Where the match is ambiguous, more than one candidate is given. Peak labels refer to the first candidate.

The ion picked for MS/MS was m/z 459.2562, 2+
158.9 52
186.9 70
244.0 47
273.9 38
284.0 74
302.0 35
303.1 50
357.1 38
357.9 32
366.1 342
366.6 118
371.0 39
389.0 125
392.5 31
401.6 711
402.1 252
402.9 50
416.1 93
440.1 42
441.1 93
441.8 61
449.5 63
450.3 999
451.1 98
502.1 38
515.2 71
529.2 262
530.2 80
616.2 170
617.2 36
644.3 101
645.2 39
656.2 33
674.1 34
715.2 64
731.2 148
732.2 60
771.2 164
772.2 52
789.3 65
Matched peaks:
y(2): 303.1
y(3): 416.1
y(4): 515.2
y(5): 616.2
y(7)++: 401.6
b(3): 302.0
b(5): 502.1
b(7): 771.2
b(3)-H2O: 284.0
a(3): 273.9
parent-H2O++: 450.3
y(5) iso1: 617.2
b(7) iso1: 772.2
Matches:
1. DDATVLRK (0.75)
2. DADTVLRK (0.25)
These differ by one swap of neighbours.
Observed mass: 916.498 Da

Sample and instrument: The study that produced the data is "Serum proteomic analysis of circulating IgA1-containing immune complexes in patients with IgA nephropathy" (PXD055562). Sample origin: Homo sapiens. The digestion used trypsin. Spectra were acquired on LTQ Orbitrap Velos. Expect fragment mass errors of up to 0.5 m/z.